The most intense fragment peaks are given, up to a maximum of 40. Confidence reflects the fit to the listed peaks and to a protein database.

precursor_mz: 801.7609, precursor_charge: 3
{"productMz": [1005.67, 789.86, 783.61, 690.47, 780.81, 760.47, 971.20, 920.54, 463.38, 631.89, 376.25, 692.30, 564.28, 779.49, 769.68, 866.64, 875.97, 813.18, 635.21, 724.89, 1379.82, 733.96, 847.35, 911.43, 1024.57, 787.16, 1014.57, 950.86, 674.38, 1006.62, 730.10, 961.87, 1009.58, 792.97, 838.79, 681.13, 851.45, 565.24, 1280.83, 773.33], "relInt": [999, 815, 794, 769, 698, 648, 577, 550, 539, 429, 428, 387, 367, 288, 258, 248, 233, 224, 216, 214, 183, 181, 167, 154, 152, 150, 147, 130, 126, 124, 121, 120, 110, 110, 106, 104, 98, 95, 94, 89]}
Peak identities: 376.25 y_1 +K(tmt), 463.38 y_2 +S, 564.28 y_3 +T, 635.21 y_4 +A, 692.30 y_5 +G, 779.49 y_6 +S, 866.64 y_7 +S, 1024.57 y_9 +SA, 851.45 b_7, 1009.58 b_9 +SA, 1280.83 b_11 +TK(ac), 1379.82 b_12 +V, 690.47 b_12++, 769.68 b_14++ +SA, 813.18 b_15++ +S, 971.20 b_19++, 1014.57 b_20++ +S, 674.38 y_5-H2O, 760.47 b_14-H2O++, 875.97 b_17-H2O++, 1005.67 b_20-H2O++
Suggested sequence: (tmt)-TYAGGTASATK(ac)VSASSGATSK(tmt) (near certain, 99%)
Modified residues: a TMT 6/10/11-plex tag on the N-terminus, acetylation on K11 and a TMT 6/10/11-plex tag on K21; Chemical formula: C96[13C]8H173N25[15N]2O37; Intensity explained: 58%; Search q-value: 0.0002; Organism: Homo sapiens; Neutral mass: 2402.261 Da

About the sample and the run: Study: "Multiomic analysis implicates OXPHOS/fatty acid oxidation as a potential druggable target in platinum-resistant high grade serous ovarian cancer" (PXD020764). The sample was prepared from Homo sapiens. Paired high grade serous ovarian cancer cell lines taken from three patients before and after acquiring platinum resistance were treated with carboplatin (8 and 24 hours) or vehicle, in biological triplicate, and profiled by multiomics to find pathways linked to resistance. These runs are the acetylome of the cell lines, multiplexed as six TMT-10plex groups, each with a pooled bridge channel. Conditions of this sample: material: cells; health: high grade serous ovarian cancer; extract: acetyl-lysine peptide enrichment (acetylome); multiplexed conditions: cell line pairs (platinum-sensitive and resistant), carboplatin 8 h, 24 h or vehicle, plus bridge channel. Enzymatic digestion was performed using trypsin. Fragment spectra were generated by CID and measured on Orbitrap Fusion. MS2 resolution: low (0.5 m/z tolerance).